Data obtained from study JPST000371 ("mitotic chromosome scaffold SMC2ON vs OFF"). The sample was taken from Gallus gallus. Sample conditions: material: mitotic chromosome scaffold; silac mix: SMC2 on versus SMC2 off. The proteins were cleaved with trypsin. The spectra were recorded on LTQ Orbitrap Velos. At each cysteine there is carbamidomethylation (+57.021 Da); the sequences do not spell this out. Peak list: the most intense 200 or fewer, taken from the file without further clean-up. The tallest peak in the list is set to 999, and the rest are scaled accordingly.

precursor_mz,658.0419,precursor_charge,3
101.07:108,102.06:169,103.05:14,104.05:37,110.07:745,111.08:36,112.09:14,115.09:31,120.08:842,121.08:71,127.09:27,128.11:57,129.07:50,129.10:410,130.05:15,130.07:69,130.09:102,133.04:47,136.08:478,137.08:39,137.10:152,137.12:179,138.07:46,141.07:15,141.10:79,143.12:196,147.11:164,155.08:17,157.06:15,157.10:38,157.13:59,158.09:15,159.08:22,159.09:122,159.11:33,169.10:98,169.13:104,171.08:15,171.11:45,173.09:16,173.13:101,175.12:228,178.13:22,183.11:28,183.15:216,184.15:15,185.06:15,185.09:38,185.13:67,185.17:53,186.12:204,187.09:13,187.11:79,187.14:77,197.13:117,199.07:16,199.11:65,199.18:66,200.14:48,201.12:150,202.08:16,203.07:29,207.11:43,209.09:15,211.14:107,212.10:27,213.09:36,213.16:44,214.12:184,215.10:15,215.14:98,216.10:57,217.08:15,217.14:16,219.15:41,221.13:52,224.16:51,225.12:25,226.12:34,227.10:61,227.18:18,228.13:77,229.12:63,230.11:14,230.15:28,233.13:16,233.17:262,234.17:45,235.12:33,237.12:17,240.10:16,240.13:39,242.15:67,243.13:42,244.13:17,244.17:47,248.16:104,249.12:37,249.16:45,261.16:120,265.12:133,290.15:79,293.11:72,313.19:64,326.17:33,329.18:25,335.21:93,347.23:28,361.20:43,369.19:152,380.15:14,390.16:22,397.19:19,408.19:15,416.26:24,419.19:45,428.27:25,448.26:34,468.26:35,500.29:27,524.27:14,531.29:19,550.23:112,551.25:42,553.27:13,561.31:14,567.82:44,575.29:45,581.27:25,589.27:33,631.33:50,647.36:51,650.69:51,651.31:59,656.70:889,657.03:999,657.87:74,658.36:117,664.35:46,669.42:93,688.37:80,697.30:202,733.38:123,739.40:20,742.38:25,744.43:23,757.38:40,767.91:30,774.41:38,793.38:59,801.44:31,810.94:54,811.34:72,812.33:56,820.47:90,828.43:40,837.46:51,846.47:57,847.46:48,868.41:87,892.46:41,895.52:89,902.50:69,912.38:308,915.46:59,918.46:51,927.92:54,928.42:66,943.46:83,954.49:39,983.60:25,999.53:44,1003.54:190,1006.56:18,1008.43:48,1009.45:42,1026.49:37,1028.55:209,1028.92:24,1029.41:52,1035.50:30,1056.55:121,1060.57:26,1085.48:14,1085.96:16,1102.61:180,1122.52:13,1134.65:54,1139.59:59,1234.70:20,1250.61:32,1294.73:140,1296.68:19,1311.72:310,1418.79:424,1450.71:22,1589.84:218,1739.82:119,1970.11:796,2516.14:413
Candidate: unassigned